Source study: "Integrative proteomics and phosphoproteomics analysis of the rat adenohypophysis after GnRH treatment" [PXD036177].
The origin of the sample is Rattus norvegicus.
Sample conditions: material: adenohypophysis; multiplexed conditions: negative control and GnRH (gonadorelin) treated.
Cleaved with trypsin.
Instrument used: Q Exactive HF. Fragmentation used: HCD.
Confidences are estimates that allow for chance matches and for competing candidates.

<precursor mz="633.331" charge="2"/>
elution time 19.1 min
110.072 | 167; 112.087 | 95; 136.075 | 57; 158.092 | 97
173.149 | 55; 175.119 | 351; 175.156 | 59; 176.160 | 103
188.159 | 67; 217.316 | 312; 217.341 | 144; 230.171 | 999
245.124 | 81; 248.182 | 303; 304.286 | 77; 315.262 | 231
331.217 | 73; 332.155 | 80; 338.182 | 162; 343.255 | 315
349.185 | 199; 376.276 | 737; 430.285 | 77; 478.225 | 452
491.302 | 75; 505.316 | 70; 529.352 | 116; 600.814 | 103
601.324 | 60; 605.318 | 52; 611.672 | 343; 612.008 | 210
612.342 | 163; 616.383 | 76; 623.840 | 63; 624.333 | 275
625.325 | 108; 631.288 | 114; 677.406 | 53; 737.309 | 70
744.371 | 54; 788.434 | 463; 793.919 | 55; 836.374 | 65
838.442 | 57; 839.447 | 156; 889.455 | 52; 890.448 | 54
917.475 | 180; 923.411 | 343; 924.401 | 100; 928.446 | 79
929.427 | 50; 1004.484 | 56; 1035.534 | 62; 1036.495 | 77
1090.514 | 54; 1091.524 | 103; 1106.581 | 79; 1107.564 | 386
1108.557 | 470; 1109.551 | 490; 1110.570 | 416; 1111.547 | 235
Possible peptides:
1. (tmt)-ISVSGDESSR (0.99)
Molecular formula: C48[13C]4H89N14[15N]O21
Calculated monoisotopic mass: 1264.6462 Da
Matched intensity: 41%
Cleavages seen: 7 of 9
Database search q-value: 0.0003
Measured neutral mass: 1264.647 Da
Residues whose order the peaks leave open: G5-D6
Peak annotations: y(1)+ at 175.119, y(3)+ at 349.185, y(4)+ at 478.225, y(7)+ at 737.309, y(8)+ at 836.374, y(9)+ at 923.411, b(1)+ at 343.255, b(2)+ at 430.285, b(3)+ at 529.352, b(4)+ at 616.383, b(6)+ at 788.434, b(7)+ at 917.475, b(9)+ at 1091.524, y(1)-NH3+ at 158.092, y(2)-NH3+ at 245.124, y(3)-NH3+ at 332.155, a(1)+ at 315.262, precursor-H2O++ at 624.333, immonium R-NH3 at 112.087, intact tag at 230.171